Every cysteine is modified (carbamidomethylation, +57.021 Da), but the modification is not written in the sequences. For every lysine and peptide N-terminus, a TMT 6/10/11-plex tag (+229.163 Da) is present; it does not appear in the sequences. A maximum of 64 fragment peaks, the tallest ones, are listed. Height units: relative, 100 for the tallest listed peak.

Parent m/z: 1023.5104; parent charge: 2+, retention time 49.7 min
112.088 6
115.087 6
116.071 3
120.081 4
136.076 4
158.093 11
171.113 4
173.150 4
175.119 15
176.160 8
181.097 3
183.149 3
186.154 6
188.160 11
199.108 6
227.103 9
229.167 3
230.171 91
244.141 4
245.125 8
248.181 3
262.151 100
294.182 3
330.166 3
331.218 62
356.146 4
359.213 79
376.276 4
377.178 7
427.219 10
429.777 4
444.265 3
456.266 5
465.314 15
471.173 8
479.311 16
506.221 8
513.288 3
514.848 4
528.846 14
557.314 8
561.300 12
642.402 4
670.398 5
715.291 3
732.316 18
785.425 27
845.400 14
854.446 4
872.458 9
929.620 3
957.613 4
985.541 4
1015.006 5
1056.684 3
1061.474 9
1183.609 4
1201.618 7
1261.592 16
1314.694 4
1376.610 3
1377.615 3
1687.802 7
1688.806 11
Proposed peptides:
  EPTLDSISELPEEDSR, probability 99%
PTMs: only the fixed ones
Theoretical neutral mass: 2045.0003 Da
Organism: Mus musculus
Precursor neutral mass: 2045.006 Da
Assigned peaks:
112.088	imm. R-NH3
158.093	y1-NH3
171.113	internal PT-CO
175.119	y1
181.097	internal PT-H2O
199.108	internal PT
227.103	internal PE
230.171	tag ion
244.141	y2-H2O
245.125	y2-NH3
262.151	y2
330.166	internal TLD
331.218	a1
356.146	internal PEE
359.213	b1
377.178	y3
427.219	internal PTLD
456.266	b2
471.173	internal PEED
506.221	y4
557.314	b3
642.402	a4
670.398	b4
715.291	y6-NH3
732.316	y6
785.425	b5
845.400	y7
854.446	b6-H2O
872.458	b6
985.541	b7
1061.474	y9
1183.609	b9-H2O
1201.618	b9
1261.592	y11
1314.694	b10
1376.610	y12
1377.615	y12 M+1
1687.802	y15
1688.806	y15 M+1

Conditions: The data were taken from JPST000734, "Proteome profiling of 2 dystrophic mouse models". Derived from Mus musculus. The sample: strain: C57BL/6 background; material: tibialis anterior muscle; health: mixed: healthy and Duchenne muscular dystrophy models; time: 80 weeks of age; multiplexed genotypes: wild type, mdx, mdx52 (3 mice each); fraction: IEF fraction 02. The peptides result from digestion with trypsin. The instrument was Q Exactive, and the fragmentation method was HCD.